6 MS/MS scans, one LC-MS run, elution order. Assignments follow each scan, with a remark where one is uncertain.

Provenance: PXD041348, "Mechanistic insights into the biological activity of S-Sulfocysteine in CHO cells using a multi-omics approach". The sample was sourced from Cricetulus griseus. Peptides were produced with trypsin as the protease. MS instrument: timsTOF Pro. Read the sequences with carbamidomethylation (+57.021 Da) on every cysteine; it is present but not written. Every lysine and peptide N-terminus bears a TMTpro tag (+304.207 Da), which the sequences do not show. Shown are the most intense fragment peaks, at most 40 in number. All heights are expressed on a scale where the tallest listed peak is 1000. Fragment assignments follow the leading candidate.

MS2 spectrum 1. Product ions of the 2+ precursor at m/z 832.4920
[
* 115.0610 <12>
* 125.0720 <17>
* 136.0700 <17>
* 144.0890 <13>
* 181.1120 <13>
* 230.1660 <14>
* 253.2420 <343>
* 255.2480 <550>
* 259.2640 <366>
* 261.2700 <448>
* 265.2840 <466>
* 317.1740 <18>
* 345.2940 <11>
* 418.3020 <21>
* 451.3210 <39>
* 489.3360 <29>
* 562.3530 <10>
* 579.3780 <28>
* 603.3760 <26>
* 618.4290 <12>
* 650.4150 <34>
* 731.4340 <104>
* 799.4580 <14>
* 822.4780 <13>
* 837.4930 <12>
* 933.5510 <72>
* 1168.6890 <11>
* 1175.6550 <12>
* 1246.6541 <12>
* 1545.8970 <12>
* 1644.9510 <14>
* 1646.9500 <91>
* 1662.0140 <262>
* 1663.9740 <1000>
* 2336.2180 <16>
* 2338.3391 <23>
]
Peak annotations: 451.32 is y1 | 579.38 is y2 | 650.42 is y3 | 933.55 is y5 | 1175.66 is y7 | 418.30 is b1 | 489.34 is b2 | 603.38 is b3 | 731.43 is b4 | 562.35 is y2-NH3 | 1663.97 is precursor
Best hit: IANQPWAQK
Confidence: 0.90
Monoisotopic mass: 1662.9703 Da | Matched intensity: 33%

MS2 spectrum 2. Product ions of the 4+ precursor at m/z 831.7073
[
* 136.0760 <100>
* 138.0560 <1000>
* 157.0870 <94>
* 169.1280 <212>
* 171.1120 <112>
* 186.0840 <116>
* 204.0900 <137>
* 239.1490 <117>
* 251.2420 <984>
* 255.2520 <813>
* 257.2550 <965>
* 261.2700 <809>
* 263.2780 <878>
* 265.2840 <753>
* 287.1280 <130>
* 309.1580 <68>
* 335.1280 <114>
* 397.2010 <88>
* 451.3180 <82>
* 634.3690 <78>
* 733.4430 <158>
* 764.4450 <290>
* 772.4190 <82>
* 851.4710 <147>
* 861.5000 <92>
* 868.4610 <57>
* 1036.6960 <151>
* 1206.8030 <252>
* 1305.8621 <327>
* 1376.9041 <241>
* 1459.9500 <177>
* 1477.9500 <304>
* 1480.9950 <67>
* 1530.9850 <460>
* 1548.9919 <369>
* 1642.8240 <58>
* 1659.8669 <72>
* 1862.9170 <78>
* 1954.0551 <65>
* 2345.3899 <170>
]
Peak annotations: 451.32 is y1 | 772.42 is y4 | 634.37 is b3 | 733.44 is b4 | 861.50 is b5
Best hit: LSEVQNMASEEKLEQLLSSM(ox)K as its M+1 isotope
Confidence: 0.75

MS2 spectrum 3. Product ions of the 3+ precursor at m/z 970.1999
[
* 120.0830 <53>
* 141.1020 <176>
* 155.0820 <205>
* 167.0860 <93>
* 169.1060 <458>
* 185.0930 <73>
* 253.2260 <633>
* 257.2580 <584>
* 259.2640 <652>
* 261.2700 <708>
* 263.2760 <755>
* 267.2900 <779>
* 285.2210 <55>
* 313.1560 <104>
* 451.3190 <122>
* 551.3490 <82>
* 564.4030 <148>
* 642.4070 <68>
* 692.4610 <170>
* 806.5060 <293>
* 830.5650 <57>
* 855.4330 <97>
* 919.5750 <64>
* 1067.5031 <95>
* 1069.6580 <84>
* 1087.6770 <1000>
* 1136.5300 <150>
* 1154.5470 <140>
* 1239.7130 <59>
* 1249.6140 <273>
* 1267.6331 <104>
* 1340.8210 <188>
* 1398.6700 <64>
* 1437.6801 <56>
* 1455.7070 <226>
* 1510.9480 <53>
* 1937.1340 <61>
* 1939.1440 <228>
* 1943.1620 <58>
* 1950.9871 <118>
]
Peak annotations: 451.32 is y1 | 564.40 is y2 | 692.46 is y4 | 806.51 is y5 | 1087.68 is y8 | 642.41 is y10++ | 1340.82 is y11 | 1939.14 is y17 | 551.35 is b2 | 855.43 is b5 | 1067.50 is b7 | 1154.55 is b8 | 1267.63 is b9 | 1398.67 is b10 | 1455.71 is b11 | 1136.53 is b8-H2O | 1249.61 is b9-H2O | 1437.68 is b11-H2O | 120.08 is imm. F
Best hit: FVSGCDPSIMGIGPVPAINGALK
Confidence: 0.99
Monoisotopic mass: 2907.5848 Da | Matched intensity: 38%

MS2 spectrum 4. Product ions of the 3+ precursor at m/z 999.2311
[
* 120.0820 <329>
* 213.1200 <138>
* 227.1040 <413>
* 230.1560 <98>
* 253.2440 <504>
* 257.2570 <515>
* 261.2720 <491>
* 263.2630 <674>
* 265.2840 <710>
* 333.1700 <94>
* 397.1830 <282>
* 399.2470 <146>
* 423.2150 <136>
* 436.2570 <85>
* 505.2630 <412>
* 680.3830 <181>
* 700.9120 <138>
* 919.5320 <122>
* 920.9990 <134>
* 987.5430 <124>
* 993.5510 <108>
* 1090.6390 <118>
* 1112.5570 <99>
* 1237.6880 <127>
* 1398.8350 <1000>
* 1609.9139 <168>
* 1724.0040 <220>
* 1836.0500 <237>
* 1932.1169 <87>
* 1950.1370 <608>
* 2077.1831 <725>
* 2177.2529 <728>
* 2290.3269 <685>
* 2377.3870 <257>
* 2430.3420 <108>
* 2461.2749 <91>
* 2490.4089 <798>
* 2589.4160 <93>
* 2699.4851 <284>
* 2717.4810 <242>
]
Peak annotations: 505.26 is y4 | 680.38 is b3 | 1398.84 is b7 | 1609.91 is b9 | 1950.14 is b12 | 2177.25 is b14 | 2290.33 is b15 | 2377.39 is b16 | 2717.48 is b19 | 1932.12 is b12-H2O | 1237.69 is b17-NH3++ | 2699.49 is b19-H2O | 993.55 is precursor-NH3+++ | 227.10 is int. PE | 120.08 is imm. F
Best hit: IFDANTKPNLNLQVLSNPEFL
Confidence: 0.60

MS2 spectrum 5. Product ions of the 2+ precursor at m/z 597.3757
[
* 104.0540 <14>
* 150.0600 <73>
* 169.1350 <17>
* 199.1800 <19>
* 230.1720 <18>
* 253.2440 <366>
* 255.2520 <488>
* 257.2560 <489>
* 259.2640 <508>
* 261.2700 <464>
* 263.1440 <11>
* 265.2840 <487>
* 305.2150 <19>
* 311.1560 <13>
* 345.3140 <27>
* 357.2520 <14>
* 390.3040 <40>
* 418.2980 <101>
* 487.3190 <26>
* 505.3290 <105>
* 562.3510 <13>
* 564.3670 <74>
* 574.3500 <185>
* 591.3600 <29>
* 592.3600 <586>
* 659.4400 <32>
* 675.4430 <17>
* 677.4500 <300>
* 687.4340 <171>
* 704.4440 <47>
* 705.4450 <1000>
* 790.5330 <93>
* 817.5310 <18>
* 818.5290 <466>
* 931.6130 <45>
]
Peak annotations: 150.06 is y1 | 263.14 is y2 | 418.30 is b1 | 505.33 is b2 | 592.36 is b3 | 705.45 is b4 | 818.53 is b5 | 931.61 is b6 | 487.32 is b2-H2O | 574.35 is b3-H2O | 687.43 is b4-H2O | 390.30 is a1 | 564.37 is a3 | 677.45 is a4 | 790.53 is a5 | 104.05 is imm. M | 305.22 is cleaved tag
Best hit: LSSLIILM
Confidence: 0.99
Monoisotopic mass: 1192.7426 Da | Matched intensity: 52%

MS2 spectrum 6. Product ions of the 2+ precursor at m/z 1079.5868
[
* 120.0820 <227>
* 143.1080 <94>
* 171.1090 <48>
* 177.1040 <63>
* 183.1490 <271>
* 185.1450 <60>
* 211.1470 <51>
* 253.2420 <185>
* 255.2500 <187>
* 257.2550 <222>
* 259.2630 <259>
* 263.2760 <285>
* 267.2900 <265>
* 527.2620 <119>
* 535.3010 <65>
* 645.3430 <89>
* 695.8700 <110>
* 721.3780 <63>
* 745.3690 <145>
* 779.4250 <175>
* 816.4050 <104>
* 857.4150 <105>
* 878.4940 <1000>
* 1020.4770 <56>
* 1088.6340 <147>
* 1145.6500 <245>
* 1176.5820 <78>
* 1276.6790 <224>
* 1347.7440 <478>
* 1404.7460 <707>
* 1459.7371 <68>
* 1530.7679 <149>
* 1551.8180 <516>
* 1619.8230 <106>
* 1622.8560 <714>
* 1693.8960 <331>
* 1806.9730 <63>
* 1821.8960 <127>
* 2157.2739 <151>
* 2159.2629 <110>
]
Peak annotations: 535.30 is b2 | 779.43 is b4 | 878.49 is b5 | 1088.63 is b7 | 1145.65 is b8 | 1276.68 is b9 | 1347.74 is b10 | 1404.75 is b11 | 1551.82 is b12 | 1622.86 is b13 | 1693.90 is b14 | 1806.97 is b15 | 527.26 is int. PIGMAG | 120.08 is imm. F
Best hit: ETPFVPIGMAGFAAIVAY
Confidence: 0.99
Monoisotopic mass: 2157.1505 Da | Matched intensity: 59%